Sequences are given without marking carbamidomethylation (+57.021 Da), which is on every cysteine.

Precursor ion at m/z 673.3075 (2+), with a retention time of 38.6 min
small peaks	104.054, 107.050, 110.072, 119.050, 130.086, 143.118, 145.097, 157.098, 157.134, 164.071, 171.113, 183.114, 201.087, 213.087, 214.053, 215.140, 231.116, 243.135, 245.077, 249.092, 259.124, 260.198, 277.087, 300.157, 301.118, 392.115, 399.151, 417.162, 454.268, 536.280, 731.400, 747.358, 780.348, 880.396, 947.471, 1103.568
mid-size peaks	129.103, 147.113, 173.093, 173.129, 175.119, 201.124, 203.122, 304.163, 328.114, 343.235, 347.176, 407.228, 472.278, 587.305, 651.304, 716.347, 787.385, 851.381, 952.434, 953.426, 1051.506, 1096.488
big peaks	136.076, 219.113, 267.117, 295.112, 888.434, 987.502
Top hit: YMVTAEDEM[+15.9949]LK
P(correct): 99%
Molecular formula: C57H92N12O21S2; Precursor mass error: +4.7 ppm; Matched intensity: 55%; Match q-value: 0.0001; Precursor neutral mass: 1344.600 Da
Fragment matches:
m/z 267.117: a2
m/z 136.076: imm Y
m/z 295.112: b2
m/z 888.434: y8-64
m/z 987.502: y9-64
m/z 787.385: y7-64
m/z 129.103: y1-18
m/z 851.381: y7
m/z 952.434: y8
m/z 343.235: y3-64
m/z 1051.506: y9
m/z 716.347: y6-64
m/z 587.305: y5-64
m/z 472.278: y4-64
m/z 147.113: y1
m/z 651.304: y5
m/z 104.054: imm M
m/z 260.198: y2
m/z 536.280: y4
m/z 780.348: y6
m/z 392.115: int(DEM[+15.9949])
m/z 130.086: y1-17
m/z 417.162: int(TAED)

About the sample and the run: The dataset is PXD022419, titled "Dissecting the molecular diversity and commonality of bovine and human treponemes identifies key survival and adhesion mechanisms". Recorded for this sample: organism: Treponema sp. T19; material: cell pellet. enzyme=trypsin. Spectra from Q Exactive.